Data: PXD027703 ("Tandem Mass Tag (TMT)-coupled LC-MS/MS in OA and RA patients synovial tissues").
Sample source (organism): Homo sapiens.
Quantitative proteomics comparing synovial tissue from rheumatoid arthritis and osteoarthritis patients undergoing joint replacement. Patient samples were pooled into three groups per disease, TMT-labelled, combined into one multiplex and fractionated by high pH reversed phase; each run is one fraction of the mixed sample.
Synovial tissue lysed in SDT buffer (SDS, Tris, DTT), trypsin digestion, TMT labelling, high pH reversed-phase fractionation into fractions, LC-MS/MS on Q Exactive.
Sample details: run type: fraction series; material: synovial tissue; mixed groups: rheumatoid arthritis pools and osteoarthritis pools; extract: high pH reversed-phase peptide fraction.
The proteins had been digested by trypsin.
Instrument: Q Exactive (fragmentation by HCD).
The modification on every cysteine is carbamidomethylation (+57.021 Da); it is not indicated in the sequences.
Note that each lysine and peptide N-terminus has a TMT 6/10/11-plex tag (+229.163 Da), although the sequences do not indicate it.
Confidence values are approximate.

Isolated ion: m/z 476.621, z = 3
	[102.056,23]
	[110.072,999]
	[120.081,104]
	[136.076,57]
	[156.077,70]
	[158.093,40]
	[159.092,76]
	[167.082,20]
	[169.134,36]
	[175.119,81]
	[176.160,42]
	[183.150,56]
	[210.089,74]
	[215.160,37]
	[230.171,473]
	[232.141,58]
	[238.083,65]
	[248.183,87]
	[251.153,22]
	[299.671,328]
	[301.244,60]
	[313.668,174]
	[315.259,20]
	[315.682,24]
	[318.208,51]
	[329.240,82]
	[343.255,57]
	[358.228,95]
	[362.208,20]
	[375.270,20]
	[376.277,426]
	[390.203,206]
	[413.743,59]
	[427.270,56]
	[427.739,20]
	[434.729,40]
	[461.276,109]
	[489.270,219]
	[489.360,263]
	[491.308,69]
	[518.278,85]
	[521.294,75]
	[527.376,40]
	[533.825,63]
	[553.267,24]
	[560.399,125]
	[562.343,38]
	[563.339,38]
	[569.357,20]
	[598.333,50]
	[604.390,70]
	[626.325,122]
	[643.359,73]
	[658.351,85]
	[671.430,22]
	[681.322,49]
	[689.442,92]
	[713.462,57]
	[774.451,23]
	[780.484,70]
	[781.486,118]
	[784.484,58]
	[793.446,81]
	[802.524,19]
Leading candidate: CVHLEALK, 99%
Formula: C58[13C]8H112N14[15N]2O16S | Theoretical neutral mass: 1426.8372 Da | Share of listed intensity explained: 54% | Bond coverage: 7 of 7 | Source protein: Conserved oligomeric Golgi complex subunit 7 (COG7, P83436) | Protein positions: 174-181 | Precursor neutral mass: 1426.841 Da
Peak annotations: 376.28 [y1], 489.36 [y2], 560.40 [y3], 689.44 [y4], 802.52 [y5], 390.20 [b1], 489.27 [b2], 626.33 [b3], 313.67 [b3²⁺], 434.73 [b5²⁺], 671.43 [y4-H2O], 362.21 [a1], 461.28 [a2], 598.33 [a3], 251.15 [HL internal], 102.06 [immonium E], 110.07 [immonium H], 230.17 [intact tag]